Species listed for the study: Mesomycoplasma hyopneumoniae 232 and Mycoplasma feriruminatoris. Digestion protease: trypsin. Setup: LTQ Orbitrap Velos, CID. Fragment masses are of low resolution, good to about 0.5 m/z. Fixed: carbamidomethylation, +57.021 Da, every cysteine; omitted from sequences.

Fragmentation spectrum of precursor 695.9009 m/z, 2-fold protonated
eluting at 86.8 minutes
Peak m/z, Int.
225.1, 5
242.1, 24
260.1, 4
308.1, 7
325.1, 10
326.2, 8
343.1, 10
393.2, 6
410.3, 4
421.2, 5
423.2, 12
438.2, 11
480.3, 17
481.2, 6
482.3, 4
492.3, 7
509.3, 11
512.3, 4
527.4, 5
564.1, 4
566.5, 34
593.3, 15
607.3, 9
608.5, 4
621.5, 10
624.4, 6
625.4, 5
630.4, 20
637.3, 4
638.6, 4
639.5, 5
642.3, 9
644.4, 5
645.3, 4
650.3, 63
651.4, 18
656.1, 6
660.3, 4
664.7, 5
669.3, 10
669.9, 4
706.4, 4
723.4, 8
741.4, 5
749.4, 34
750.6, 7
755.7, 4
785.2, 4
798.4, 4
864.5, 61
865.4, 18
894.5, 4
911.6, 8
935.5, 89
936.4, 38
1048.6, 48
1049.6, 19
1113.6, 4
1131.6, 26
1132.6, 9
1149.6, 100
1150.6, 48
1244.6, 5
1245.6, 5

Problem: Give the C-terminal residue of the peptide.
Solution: K, lysine.

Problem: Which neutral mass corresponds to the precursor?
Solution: First m/z − 1.00728, then × 2: 1389.787 Da.

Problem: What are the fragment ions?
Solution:
ion	m/z
y2 +IK	260.1
y3 +Y	423.2
y4 +G	480.3
y5 +L	593.3
y6 +G	650.3
y7 +V	749.4
y8 +D	864.5
y9 +A	935.5
y10 +L	1048.6
y11 +T	1149.6
y12^2 +Q	639.5
b2 +LQ	242.1
b3 +T	343.1
b5 +LA	527.4
b6 +D	642.3
b7 +V	741.4
b8 +G	798.4
b9 +L	911.6
b12 +GYI	1244.6
y11-H2O^2	566.5
y12-H2O^2	630.4
b2-NH3	225.1
b3-H2O	325.1
b4-H2O	438.2
b5-H2O	509.3
b6-H2O	624.4
b7-H2O	723.4
b9-NH3	894.5
b11-H2O	1113.6
b11 or y11-H2O	1131.6
y4+i	481.2
y6+i	651.4
y7+i	750.6
y8+i	865.4
y9+i	936.4
y10+i	1049.6
y11+i	1150.6
b12+i	1245.6

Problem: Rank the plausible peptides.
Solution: LQTLADVGLGYIK - 99%

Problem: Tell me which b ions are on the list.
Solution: b2, b3, b5, b6, b7, b8, b9 and b12.

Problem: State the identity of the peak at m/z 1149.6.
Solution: m/z 1149.6 = y11; the last 11 residues (TLADVGLGYIK), charge 1+.

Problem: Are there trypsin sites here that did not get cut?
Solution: The peptide contains none.

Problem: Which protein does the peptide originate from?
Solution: UvrABC system protein A (uvrA, Q601B4, Mesomycoplasma hyopneumoniae), residues 814 to 826.